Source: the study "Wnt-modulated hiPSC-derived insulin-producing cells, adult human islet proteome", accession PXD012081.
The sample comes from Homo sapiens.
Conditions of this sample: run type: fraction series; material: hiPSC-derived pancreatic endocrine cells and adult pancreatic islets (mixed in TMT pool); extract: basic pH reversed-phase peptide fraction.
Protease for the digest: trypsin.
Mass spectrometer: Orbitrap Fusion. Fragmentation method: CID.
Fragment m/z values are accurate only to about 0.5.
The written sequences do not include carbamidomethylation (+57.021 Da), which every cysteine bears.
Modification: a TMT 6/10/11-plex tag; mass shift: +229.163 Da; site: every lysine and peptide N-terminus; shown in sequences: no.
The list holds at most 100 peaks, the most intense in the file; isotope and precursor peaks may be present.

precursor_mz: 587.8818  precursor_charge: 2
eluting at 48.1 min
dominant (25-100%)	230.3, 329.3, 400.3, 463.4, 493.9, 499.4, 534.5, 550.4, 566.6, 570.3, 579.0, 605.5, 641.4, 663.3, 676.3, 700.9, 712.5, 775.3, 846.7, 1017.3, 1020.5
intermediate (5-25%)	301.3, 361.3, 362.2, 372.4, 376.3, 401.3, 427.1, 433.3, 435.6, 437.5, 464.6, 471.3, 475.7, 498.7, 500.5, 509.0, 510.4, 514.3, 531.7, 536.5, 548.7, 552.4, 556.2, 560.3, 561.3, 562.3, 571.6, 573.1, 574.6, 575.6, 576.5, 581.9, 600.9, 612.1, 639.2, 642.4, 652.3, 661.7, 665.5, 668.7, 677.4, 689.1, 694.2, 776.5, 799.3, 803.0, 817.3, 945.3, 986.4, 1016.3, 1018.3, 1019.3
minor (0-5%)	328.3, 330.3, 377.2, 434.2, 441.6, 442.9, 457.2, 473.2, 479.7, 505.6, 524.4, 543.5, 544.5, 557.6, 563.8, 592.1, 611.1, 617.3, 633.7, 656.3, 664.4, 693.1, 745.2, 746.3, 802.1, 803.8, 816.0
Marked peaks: 376.3 [y1 +K], 463.4 [y2 +S], 534.5 [y3 +A], 605.5 [y4 +A], 676.3 [y5 +A], 775.3 [y6 +V], 846.7 [y7 +A], 329.3 [b1 +V], 400.3 [b2 +A], 499.4 [b3 +V], 570.3 [b4 +A], 641.4 [b5 +A], 712.5 [b6 +A], 552.4 [b4-H2O], 301.3 [a1], 372.4 [a2], 471.3 [a3], 579.0 [parent-H2O++], 377.2 [y1 M+1], 401.3 [b2 M+1], 500.5 [b3 M+1], 642.4 [b5 M+1], 677.4 [y5 M+1], 776.5 [y6 M+1]
Candidate peptides:
1) VAVAAASK: 99%
Formula: C47[13C]8H97N11[15N]2O14 | Theoretical neutral mass: 1173.7487 Da | Error: +0.3 ppm | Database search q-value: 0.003 | Species: Homo sapiens | Neutral mass: 1173.749 Da | Order not fixed by the main ion series: none